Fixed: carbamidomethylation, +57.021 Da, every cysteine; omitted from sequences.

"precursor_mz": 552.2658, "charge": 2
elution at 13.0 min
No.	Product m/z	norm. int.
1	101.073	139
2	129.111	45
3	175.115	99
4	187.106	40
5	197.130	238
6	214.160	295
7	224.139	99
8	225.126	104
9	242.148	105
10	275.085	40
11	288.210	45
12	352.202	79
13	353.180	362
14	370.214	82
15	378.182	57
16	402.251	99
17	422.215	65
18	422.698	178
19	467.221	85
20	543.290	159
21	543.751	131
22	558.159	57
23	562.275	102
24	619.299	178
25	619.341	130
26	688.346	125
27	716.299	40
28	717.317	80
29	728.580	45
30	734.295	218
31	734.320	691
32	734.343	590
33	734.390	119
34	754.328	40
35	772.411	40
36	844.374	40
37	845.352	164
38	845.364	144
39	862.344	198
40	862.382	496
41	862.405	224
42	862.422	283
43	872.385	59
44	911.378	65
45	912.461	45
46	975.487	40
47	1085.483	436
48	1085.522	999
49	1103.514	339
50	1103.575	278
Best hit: QIQDGCNIR, 0.99
PTMs: only the fixed ones
Precursor mass error: -1.7 ppm
Intensity explained: 48%
Precursor neutral mass: 1102.517 Da
Stretches of unproven order: none
Peak assignments: 175.115 y1+, 288.210 y2+, 402.251 y3+, 562.275 y4+, 619.299 y5+, 734.320 y6+, 862.382 y7+, 975.487 y8+, 242.148 b2+, 370.214 b3+, 716.299 y6-H2O+, 717.317 y6-NH3+, 844.374 y7-H2O+, 845.352 y7-NH3+, 422.698 y7-H2O++, 224.139 b2-H2O+, 225.126 b2-NH3+, 352.202 b3-H2O+, 353.180 b3-NH3+, 467.221 b4-H2O+, 911.378 b8-H2O+, 101.073 a1+, 214.160 a2+, 543.751 precursor-NH3++, 1103.514 precursor+, 275.085 CN internal, 129.111 immonium R

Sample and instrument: This sample is of Opisthorchis viverrini origin. The study characterises the proteome of purified 120k extracellular vesicles secreted by adult Opisthorchis viverrini liver flukes. The vesicles were split by sequential extraction into surface peptides released by trypsin shaving, intravesicular cargo proteins and membrane proteins. Cargo and membrane proteins were each run on a gel and cut into five slices. Sample details: material: 120k extracellular vesicles from adult worm excretory/secretory products; medium: RPMI 1640 with 1% glucose; extract: intravesicular cargo proteins (sonication release); fraction: gel slice 3. Digestion protease: trypsin. The mass spectrometer was TripleTOF 6600.